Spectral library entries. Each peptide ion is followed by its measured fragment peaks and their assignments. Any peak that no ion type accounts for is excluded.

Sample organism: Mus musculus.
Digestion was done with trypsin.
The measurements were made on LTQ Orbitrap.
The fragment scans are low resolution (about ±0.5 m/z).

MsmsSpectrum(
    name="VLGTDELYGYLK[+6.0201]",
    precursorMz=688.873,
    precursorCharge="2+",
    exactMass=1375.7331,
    mass=[213.2,266.2,270.2,429.4,486.3,573.9,582.8,597.3,630.4,639.4,649.5,679.8,710.5,728.4,762.6,891.5,1006.7,1093.6,1107.6,1111.6,1146.7,1164.7,1206.8,1224.7],
    rel=[8,3,3,6,19,10,8,6,10,15,20,92,6,6,10,15,19,6,7,10,14,100,3,6],
    assignment=["b(2)","y(2)","b(3)","y(3)","b(5) or y(4)","y(10)-H2O^2","y(10)^2","b(6)-H2O","y(11)-H2O^2","y(11)^2","y(5)","prec-H2O^2","b(7)-H2O","b(7)","y(6)","y(7) or b(8)","y(8)","b(10)-H2O","y(9)","b(10)","y(10)-H2O","y(10)","b(11)-H2O","b(11)"]
)
Confidence: very strong

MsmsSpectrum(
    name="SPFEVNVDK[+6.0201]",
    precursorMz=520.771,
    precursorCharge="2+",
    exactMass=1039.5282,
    mass=[153.3,157.1,185.1,268.2,314.1,332.4,367.4,428.8,443.3,461.3,462.5,477.4,481.4,482.4,512.1,560.4,580.4,581.5,657.4,691.4,709.5,710.4,755.4,773.4,774.5,856.6,857.6,870.5,888.4,889.5],
    rel=[2,6,14,13,9,12,6,83,5,24,3,100,31,2,51,8,97,7,3,7,62,4,4,8,3,92,12,2,18,4],
    assignment=["y(1)","a(2)","b(2)","y(2)","b(3)-H2O","b(3)","y(3)","y(7)^2","b(4)-H2O","b(4)","b(4)+i","y(8)^2","y(4)","y(4)+i","prec-H2O^2","b(5)","y(5)","y(5)+i","b(6)-NH3","y(6)-H2O","y(6)","y(6)+i","b(7)-H2O","b(7)","b(7)+i","y(7)","y(7)+i","b(8)-H2O","b(8)","b(8)+i"]
)
Confidence: very strong